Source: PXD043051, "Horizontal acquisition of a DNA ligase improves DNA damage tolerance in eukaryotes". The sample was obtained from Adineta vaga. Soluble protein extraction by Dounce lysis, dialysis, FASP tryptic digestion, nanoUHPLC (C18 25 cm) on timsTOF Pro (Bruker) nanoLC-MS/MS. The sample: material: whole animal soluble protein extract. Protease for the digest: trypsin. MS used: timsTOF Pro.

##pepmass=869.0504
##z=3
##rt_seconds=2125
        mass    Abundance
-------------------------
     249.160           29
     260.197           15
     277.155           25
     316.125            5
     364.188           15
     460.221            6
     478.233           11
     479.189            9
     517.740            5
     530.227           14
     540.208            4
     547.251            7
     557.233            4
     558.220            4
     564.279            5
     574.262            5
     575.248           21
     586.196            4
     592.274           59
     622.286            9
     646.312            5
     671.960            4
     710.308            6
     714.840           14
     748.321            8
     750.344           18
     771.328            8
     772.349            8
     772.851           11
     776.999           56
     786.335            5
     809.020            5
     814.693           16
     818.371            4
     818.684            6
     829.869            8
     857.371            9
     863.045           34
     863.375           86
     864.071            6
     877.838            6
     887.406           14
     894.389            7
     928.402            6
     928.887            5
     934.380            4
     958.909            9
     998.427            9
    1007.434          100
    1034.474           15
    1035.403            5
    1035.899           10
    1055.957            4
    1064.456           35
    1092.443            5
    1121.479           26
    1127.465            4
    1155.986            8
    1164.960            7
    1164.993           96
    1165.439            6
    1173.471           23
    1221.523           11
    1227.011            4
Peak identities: 249.160 a2 | 260.197 y2 | 277.155 b2 | 316.125 SNN internal | 364.188 b3 | 460.221 b4-H2O | 478.233 b4 | 517.740 y8²⁺ | 564.279 a5 | 574.262 b5-H2O | 575.248 b5-NH3 | 586.196 PEEDD internal | 592.274 b5 | 622.286 y5 | 646.312 y11²⁺ | 714.840 y12²⁺ | 750.344 y6 | 772.349 y13²⁺ | 772.851 y13²⁺ 13C | 776.999 y20³⁺ | 786.335 b14²⁺ | 814.693 y21³⁺ | 818.371 b7 | 829.869 y14²⁺ | 863.045 parent-H2O³⁺ | 863.375 parent-NH3³⁺ | 887.406 y7 | 894.389 y15²⁺ | 928.402 b16²⁺ | 958.909 y16²⁺ | 998.427 y17-H2O²⁺ | 1007.434 y17²⁺ | 1034.474 y8 | 1055.957 y18-NH3²⁺ | 1064.456 y18²⁺ | 1121.479 y19²⁺ | 1155.986 y20-H2O²⁺ | 1164.960 b20-NH3²⁺ | 1164.993 y20²⁺ | 1173.471 b20²⁺ | 1221.523 y21²⁺
Ranking:
* YLSNNPEEDDHGTVFHQC[+57.0215]SDIK: 0.99
PTMs: carbamidomethylation on C18
Molecular formula: C110H161N31O41S
Monoisotopic mass: 2604.1187 Da
Error: +4.1 ppm
Explained intensity: 86%
Backbone bonds with an ion: 16 of 21
Observed mass: 2604.129 Da
Stretches of unproven order: G12-V14, C18-D20, I21-K22